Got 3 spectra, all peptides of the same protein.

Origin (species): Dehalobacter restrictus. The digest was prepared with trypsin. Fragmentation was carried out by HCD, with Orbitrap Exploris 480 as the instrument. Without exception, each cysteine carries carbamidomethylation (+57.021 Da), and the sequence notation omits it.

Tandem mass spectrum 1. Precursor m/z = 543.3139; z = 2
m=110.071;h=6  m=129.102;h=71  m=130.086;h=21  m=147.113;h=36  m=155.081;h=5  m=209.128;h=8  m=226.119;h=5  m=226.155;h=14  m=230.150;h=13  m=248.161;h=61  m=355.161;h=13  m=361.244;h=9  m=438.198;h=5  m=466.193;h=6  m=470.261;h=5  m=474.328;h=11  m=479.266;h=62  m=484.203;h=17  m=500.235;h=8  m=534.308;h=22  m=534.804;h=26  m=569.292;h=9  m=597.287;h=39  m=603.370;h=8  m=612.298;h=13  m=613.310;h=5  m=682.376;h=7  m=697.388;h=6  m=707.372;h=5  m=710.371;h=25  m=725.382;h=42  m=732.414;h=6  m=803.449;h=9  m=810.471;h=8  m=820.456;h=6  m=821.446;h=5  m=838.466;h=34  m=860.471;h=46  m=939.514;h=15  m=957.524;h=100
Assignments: y1 at 147.113, y2 at 248.161, y3 at 361.244, y4 at 474.328, y5 at 603.370, y6 at 732.414, y7 at 803.449, y8 at 860.471, y9 at 957.524, y9++ at 479.266, b2 at 226.155, b6 at 612.298, b7 at 725.382, b8 at 838.466, b9 at 939.514, b9++ at 470.261, y1-H2O at 129.102, y1-NH3 at 130.086, y2-H2O at 230.150, b2-NH3 at 209.128, b7-H2O at 707.372, b8-H2O at 820.456, b8-NH3 at 821.446, a7 at 697.388, a8 at 810.471, precursor-H2O++ at 534.308, precursor-NH3++ at 534.804, int(PG) at 155.081, int(PGA) at 226.119, int(PGAE) at 355.161, int(PGAEE) at 484.203, int(PGAEEL) at 597.287
Plausible peptides: {"KPGAEELITK": "99%"}

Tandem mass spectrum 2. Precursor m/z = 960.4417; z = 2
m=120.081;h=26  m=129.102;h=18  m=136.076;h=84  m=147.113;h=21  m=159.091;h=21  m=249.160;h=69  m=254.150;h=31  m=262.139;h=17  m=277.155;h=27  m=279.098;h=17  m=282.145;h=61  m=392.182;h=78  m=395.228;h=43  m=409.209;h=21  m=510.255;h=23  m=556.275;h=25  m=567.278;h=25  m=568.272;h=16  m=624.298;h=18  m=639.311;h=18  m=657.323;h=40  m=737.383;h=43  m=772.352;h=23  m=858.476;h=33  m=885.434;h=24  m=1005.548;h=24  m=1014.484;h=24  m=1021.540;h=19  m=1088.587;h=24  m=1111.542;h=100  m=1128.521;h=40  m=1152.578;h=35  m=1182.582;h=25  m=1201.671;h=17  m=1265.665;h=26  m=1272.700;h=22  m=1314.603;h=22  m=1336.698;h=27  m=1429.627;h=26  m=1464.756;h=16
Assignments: y1 at 147.113, y2 at 262.139, y3 at 409.209, y4 at 556.275, y5 at 657.323, y6 at 772.352, y7 at 885.434, y8 at 1014.484, y9 at 1128.521, y10 at 1314.603, y11 at 1429.627, b2 at 277.155, b3 at 392.182, y1-H2O at 129.102, y5-H2O at 639.311, a2 at 249.160, int(YD) at 279.098, imm. F at 120.081, imm. Y at 136.076, imm. W at 159.091
Plausible peptides: {"IYDVDWNELDTFFDK": "99%"}

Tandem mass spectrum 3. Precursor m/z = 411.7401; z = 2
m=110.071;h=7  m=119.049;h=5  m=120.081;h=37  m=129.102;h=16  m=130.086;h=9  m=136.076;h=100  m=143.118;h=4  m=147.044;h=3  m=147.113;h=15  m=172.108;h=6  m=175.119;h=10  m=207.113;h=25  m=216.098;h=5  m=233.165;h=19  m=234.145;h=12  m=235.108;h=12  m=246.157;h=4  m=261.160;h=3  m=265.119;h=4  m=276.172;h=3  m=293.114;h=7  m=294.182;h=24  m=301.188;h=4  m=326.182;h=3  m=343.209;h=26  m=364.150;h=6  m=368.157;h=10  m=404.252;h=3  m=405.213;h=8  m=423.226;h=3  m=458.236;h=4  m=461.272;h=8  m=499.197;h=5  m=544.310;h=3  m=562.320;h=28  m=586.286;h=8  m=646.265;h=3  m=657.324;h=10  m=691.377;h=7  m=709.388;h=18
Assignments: y1 at 147.113, y2 at 234.145, y4 at 404.252, y5 at 461.272, y6 at 562.320, y7 at 709.388, b2 at 261.160, y1-H2O at 129.102, y1-NH3 at 130.086, y6-H2O at 544.310, y7-H2O at 691.377, b5-H2O at 458.236, a2 at 233.165, int(TGG) at 216.098, imm. F at 120.081
Plausible peptides: {"IFTGGLSK": "99%"}
Apparently also in the isolation window: TEHMFMDPAR/3 at m/z 412.18, with y1 at 175.119, y2 at 246.157, y3 at 343.209, b3 at 368.157, b4 at 499.197, b5 at 646.265

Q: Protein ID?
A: Nucleotidase (GQ588_03055, A0A857DEK4).

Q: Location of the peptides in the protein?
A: IYDVDWNELDTFFDK (43-57), KPGAEELITK (93-102), IFTGGLSK (116-123).

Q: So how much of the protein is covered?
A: 17% of the protein: 33 of 192 residues.